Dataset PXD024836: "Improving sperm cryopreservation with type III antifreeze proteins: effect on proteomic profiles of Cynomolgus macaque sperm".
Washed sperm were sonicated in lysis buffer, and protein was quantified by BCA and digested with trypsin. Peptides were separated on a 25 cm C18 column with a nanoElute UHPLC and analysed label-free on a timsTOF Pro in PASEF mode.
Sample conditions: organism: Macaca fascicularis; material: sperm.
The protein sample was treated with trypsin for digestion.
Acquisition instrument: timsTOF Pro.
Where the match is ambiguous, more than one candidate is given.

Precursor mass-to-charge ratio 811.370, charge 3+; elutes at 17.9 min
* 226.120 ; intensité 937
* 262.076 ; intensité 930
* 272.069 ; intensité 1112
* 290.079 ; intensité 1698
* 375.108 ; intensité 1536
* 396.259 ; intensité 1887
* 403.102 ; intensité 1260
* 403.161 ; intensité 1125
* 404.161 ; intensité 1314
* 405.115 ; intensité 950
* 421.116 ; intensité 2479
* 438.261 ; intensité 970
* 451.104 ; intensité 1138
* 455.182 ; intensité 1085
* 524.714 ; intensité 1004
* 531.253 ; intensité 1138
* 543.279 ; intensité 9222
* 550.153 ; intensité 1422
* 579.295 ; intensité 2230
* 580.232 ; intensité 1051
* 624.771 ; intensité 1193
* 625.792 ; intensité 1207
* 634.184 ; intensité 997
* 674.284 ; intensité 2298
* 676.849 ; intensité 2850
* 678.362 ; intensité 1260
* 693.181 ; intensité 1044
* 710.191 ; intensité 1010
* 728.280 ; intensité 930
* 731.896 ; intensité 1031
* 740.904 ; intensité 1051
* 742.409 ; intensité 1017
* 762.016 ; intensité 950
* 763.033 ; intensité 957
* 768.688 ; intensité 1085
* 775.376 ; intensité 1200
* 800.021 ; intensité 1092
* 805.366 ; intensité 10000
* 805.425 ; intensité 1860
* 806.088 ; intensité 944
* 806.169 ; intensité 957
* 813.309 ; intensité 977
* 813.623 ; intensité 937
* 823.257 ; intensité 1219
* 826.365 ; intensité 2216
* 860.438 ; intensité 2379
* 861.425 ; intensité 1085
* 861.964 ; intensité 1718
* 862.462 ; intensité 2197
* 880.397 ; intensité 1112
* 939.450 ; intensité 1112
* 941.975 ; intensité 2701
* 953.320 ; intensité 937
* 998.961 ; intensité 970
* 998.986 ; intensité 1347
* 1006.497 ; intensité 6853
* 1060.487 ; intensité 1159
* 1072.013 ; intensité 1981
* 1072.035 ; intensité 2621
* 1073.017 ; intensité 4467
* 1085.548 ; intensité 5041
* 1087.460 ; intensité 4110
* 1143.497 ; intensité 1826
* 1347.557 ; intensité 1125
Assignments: 272.07: b2-H2O, 290.08: b2, 396.26: internal KPVA, 403.10: b3-H2O, 403.16: internal EC(+57.02)L, 421.12: b3, 455.18: internal PQND, 531.25: internal C(+57.02)LEK, 543.28: y9²⁺, 550.15: b4, 580.23: b9-H2O²⁺, 674.28: b11²⁺, 676.85: y12²⁺, 710.19: b5, 731.90: y13-H2O²⁺, 740.90: y13²⁺, 805.37: parent-H2O³⁺, 805.43: y14²⁺, 823.26: b6, 860.44: y7, 861.96: y15²⁺, 862.46: y15²⁺ iso1, 941.98: y16²⁺, 1006.50: y17²⁺, 1072.04: y18²⁺, 1085.55: y9, 1143.50: b19²⁺, 1347.56: b11
Shortlist: {"EC(+57.02)MEC(+57.02)LEKPVAPQNDKNEIK": "confident"}
Mods: carbamidomethylation on C2 and carbamidomethylation on C5 | Elemental formula: C100H166N28O36S3 | Calculated mass: 2431.1182 Da | Matched intensity: 60% | Precursor neutral mass: 2431.088 Da